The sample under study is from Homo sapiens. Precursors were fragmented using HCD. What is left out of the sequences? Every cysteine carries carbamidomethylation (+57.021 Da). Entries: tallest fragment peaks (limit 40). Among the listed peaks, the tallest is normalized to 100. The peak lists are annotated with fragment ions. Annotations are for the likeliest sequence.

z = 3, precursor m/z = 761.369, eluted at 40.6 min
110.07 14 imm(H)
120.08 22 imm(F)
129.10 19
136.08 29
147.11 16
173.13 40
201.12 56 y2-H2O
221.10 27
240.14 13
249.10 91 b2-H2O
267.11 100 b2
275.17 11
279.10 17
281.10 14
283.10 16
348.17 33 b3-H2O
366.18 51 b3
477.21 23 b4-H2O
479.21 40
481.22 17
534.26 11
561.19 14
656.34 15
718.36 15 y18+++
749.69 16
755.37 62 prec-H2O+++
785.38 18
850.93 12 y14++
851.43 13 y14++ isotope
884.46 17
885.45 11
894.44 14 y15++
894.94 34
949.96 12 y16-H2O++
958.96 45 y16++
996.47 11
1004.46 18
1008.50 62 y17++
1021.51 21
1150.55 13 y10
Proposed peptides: {"EHVESFFQKM[Oxidation]DRNKDGVVT": "90%"}
Molecular formula: C98H152N28O33S
Intensity explained: 59%
Backbone bonds with an ion: 6 of 18
Residues the ladder does not order: F6-K9, M10-T19